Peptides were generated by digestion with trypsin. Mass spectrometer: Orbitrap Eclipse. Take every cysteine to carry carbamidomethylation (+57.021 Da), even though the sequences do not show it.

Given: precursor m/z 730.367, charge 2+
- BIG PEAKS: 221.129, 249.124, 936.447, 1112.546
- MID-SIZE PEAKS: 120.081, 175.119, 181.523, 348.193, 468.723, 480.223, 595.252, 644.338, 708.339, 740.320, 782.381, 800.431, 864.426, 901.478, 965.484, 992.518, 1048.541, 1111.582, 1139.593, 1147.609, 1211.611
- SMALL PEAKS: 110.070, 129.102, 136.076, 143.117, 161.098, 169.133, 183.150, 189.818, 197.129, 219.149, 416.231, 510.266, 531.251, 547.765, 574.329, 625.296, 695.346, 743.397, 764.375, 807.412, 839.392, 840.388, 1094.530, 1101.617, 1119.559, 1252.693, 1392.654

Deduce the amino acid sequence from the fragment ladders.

Charge 2+ and m/z 730.367 put the neutral mass of the precursor at 1458.719 Da.

We read the y series from the C-terminus, starting from water plus a proton (19.018):
y1 175.119: +156.101 = R
y(n) 480.223: +305.104 = a gap of unknown composition
y(n) 595.252: +115.029 = D
y(n) 708.339: +113.087 = L/I
y(n) 807.412: +99.073 = V
y(n) 864.426: +57.014 = G
y(n) 965.484: +101.058 = T
y(n) 1112.546: +147.062 = F
y(n) 1211.611: +99.065 = V
Difference between MH+ and the last y ion: 248.12 = a gap, perhaps F + T

b series, reading in from the N-terminus, initial value a proton (1.007):
b2 249.124: +248.117 = a gap, perhaps F + T
b3 348.193: +99.069 = V

That gives (248.117 Da)VFTGVLD(305.104 Da)R; these steps do not settle the rest. Read L as L or I.

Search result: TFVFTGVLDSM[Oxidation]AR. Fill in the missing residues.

248.117 Da is TF, whose residues add up to 248.116.
305.104 Da is SM[Oxidation]A, whose residues add up to 305.105.
The peptide's calculated mass is 1458.718 Da.

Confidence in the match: 0.99
Assignments: 249.124 = b2, 221.129 = a2, 1112.546 = y10, 120.081 = imm. F, 1048.541 = y10-64, 864.426 = y8, 901.478 = y9-64, 965.484 = y9, 800.431 = y8-64, 708.339 = y6, 348.193 = b3, 1147.609 = y11-64, 644.338 = y6-64, 1211.611 = y11, 480.223 = y4, 175.119 = y1, 595.252 = y5, 547.765 = y10-18^2, 531.251 = y5-64, 1094.530 = y10-18, 807.412 = y7